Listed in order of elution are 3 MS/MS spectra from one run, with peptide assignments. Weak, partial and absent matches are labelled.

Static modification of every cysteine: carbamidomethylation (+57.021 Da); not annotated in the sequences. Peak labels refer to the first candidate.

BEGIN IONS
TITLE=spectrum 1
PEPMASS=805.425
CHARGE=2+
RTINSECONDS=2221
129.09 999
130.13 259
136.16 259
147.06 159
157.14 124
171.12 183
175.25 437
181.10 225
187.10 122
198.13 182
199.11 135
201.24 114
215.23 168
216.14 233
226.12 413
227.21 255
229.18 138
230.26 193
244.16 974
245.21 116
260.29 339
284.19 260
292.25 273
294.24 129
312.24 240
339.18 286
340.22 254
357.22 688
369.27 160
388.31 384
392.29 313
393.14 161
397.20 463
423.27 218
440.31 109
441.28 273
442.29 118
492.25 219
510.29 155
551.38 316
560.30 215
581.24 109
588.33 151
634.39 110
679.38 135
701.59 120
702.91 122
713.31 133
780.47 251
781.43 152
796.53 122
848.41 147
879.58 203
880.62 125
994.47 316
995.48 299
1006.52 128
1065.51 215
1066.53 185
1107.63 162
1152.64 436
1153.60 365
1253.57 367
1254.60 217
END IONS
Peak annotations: -
Candidates: none found

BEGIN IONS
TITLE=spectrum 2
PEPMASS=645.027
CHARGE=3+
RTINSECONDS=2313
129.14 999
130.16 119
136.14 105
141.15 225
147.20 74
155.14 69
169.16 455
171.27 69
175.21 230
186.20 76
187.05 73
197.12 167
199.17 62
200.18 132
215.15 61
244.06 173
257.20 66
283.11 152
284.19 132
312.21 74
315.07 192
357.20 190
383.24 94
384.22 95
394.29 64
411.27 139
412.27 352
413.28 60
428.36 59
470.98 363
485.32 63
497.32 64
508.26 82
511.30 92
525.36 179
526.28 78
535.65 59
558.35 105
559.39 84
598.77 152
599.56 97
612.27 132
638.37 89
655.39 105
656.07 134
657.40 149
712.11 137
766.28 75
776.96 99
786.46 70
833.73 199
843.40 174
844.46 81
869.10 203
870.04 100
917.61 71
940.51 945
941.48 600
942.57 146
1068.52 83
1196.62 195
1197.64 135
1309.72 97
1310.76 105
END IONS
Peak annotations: -
Candidates: no confident match

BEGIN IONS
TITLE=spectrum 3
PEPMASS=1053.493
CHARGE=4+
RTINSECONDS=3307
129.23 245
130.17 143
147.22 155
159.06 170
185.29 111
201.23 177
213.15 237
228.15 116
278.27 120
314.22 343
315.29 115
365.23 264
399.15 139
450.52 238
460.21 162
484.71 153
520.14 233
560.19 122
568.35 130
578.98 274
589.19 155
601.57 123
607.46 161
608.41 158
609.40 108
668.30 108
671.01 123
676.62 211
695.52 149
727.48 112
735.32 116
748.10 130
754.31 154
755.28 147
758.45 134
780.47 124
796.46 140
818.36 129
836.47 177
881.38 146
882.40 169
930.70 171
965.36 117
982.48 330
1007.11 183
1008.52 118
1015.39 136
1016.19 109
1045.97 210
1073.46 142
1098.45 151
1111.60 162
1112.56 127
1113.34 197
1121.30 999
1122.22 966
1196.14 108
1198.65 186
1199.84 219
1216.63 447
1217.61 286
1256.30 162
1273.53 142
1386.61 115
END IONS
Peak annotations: 147.22 -> y1 | 365.23 -> y3 | 695.52 -> y6 | 881.38 -> y7 | 982.48 -> y8 | 1216.63 -> y10 | 1073.46 -> y18(2+) | 1121.30 -> y19(2+) | 1199.84 -> y21(2+) | 1256.30 -> y22(2+) | 607.46 -> b5 | 754.31 -> b6 | 882.40 -> b8 | 1198.65 -> y10-H2O | 460.21 -> b4-H2O | 589.19 -> b5-H2O | 965.36 -> y8-NH3 or y16(2+) | 159.06 -> Imm-W | 1217.61 -> y10+i
Candidates:
1. FGSWEFGAM(+15.99)QDISDIIGVPDTFTVN(+0.98)IHPHTWQSDAFK	55%
2. FGSWEFGAM(+15.99)Q(+0.98)DISDIIGVPDTFTVNIHPHTWQSDAFK	15%
3. other	30%

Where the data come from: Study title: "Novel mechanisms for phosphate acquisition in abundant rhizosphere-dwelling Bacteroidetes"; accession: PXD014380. Species sampled: Flavobacterium sp. 316. The study asks how rhizosphere Flavobacterium acquire phosphorus. The model strain Flavobacterium johnsoniae DSM2064 was grown in triplicate cultures in minimal medium with replete or deplete phosphate, and proteins were analysed by label-free shotgun proteomics. Conditions of this sample: strain: DSM2064 (UW101); treatment: phosphate deplete; dose: 50 µM KH2PO4; medium: Minimal A medium with glucose. The protease used was trypsin. Spectra from Orbitrap Fusion ETD. Fragments were measured at unit resolution, so match them within 0.5 m/z.